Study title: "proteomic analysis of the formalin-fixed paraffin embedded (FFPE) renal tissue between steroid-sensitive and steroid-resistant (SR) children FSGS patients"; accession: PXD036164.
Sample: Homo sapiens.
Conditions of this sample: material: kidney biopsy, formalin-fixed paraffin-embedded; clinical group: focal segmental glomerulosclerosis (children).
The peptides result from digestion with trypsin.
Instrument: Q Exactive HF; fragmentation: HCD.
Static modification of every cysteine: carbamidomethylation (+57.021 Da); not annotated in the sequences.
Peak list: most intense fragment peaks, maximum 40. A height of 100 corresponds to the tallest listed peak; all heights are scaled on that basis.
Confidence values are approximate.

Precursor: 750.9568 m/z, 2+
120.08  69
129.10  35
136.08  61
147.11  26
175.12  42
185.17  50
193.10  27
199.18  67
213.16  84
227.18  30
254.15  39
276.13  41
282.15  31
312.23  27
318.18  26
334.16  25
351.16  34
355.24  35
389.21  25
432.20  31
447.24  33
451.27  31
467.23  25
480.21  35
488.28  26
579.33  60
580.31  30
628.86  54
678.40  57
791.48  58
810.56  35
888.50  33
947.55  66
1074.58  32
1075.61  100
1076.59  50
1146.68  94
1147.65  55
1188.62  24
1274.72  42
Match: LLQAQK[Formyl]LVQYLR (prob. 90%)
Modifications: formylation on K6; Chemical formula: C69H117N19O18; Bond coverage: 9 of 11; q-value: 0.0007; Measured neutral mass: 1499.899 Da; Residues whose order the peaks leave open: Y10-L11
Ions assigned: 1075.61 y8, 1146.68 y9, 213.16 int. LV, 199.18 a2, 947.55 y7, 136.08 immonium Y, 579.33 y4, 791.48 y6, 678.40 y5, 185.17 int. LV-CO, 1274.72 y10, 175.12 y1, 355.24 b3, 451.27 y3, 227.18 b2